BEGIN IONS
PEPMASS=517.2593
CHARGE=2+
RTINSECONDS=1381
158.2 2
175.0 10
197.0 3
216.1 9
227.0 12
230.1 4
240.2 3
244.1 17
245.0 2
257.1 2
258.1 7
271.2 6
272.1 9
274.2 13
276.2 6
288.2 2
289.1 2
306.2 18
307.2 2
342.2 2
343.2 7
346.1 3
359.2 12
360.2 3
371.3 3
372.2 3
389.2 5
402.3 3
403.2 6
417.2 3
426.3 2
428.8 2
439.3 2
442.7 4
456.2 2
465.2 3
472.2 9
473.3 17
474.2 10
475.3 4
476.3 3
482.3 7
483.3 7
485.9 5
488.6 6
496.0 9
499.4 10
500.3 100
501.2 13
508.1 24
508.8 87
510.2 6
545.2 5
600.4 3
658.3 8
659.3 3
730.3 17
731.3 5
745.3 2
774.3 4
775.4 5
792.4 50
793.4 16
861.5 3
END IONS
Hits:
1. QSM(ox)AQLSPR (99%)
Chemical formula: C41H72N14O15S | Theoretical neutral mass: 1032.5022 Da | Share of listed intensity explained: 16% | Bonds covered: 6 of 8 | Source protein: Alpha-glucan phosphorylase (BAE27_13410, A0A1E7YJX5) | Protein positions: 684-692
Fragment ions: y1 (175.0), y2 (272.1), y3 (359.2), y4 (472.2), y5 (600.4), b2 (216.1), b3-NH3 (346.1), b4-NH3 (417.2), b5-NH3 (545.2), b6-NH3 (658.3), b7-NH3 (745.3), precursor-H2O²⁺ (508.1), y3 iso1 (360.2), b6-NH3 iso1 (659.3)

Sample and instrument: Origin (species): Acidithiobacillus caldus. Recorded for this sample: strain: DSM 8584; genome: GCF_000175575.2; setting: axenic continuous culture, 38 °C; medium: Mackintosh basal salt medium with 5 mM potassium tetrathionate, pH 2.0. Protease for the digest: trypsin. Measured on LTQ Orbitrap Elite (CID). MS2 resolution: low (0.5 m/z tolerance).